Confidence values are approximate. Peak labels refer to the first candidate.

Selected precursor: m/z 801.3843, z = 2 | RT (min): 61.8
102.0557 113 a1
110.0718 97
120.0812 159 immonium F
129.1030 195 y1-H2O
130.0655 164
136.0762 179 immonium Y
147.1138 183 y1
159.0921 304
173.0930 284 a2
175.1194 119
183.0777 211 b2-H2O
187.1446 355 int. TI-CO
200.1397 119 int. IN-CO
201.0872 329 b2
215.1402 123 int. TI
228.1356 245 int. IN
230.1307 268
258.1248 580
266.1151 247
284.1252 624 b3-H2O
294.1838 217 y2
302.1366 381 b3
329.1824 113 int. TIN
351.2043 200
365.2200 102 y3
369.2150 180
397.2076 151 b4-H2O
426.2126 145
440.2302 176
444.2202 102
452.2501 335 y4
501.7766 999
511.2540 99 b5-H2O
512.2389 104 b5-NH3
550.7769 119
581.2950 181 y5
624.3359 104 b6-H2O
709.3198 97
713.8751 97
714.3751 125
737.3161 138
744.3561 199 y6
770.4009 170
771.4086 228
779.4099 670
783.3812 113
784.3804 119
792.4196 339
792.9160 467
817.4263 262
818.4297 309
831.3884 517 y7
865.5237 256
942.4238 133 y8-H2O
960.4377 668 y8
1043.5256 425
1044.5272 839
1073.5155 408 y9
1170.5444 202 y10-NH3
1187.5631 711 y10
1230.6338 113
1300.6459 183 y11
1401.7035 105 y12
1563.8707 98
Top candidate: EATINLESYESAFK
Estimated confidence: 0.90
Mods: none | Molecular formula: C71H108N16O26 | Calculated monoisotopic mass: 1600.7621 Da | Intensity explained: 48% | Protein match: Probable electron transfer flavoprotein-ubiquinone oxidoreductase, mitochondrial (CIR2, Q08822) | Protein positions: 437-450 | Species: Saccharomyces cerevisiae | Precursor neutral mass: 1600.754 Da

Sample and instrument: Sample from Saccharomyces cerevisiae. Experimental condition: material: mitochondria; genotype: fmp40 deletion; method: Orbitrap Exploris 480, DDA positive mode. Cleaved with trypsin. Fragmentation type: HCD.